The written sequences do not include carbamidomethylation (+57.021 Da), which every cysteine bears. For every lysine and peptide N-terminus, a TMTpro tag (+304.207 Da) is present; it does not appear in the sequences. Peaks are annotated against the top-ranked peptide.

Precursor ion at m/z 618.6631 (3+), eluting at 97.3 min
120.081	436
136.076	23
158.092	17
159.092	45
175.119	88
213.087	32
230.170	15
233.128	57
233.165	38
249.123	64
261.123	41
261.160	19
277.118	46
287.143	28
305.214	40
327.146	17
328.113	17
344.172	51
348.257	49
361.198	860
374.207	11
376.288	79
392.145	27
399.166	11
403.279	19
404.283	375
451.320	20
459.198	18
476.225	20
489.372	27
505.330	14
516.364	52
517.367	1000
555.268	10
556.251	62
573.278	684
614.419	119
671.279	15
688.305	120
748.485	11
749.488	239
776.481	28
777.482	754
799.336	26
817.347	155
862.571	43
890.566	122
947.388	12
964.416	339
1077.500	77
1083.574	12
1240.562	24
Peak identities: Imm-F (120.081) | Imm-Y (136.076) | y1-NH3 (158.092) | Imm-W (159.092) | y1 (175.119) | DP internal (213.087) | PY-CO internal (233.128) | IF-CO internal (233.165) | FE-CO internal (249.123) | PY internal (261.123) | IF internal (261.160) | FE internal (277.118) | y4++ (287.143) | whole tag (305.214) | DPD internal (328.113) | y2-NH3 (344.172) | y2 (361.198) | LPY internal (374.207) | a1 (376.288) | FED internal (392.145) | PDW internal (399.166) | b1 (404.283) | y3-NH3 (459.198) | y3 (476.225) | a2 (489.372) | b2 (517.367) | y4-H2O (555.268) | y4-NH3 (556.251) | y4 (573.278) | b3 (614.419) | y5-NH3 (671.279) | y5 (688.305) | a4 (749.488) | b4 (777.482) | y6-H2O (799.336) | y6 (817.347) | a5 (862.571) | b5 (890.566) | y7-NH3 (947.388) | y7 (964.416) | y8 (1077.500) | y9 (1240.562)
Rank 1: VLPYIFEDPDWR, 0.99
Monoisotopic mass: 1852.9684 Da | Mass error: -0.5 ppm | Precursor neutral mass: 1852.967 Da | Order not fixed by the main ion series: none

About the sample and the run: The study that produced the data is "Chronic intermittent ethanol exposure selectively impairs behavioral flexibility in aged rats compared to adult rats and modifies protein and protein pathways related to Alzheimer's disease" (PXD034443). The sample is from Rattus norvegicus. Experimental condition: material: hippocampus; time: aged (70 weeks old at start); tmt mix: ethanol gavage and water gavage rats; fraction: 7. Digestion was done with trypsin. Recorded on Q Exactive HF.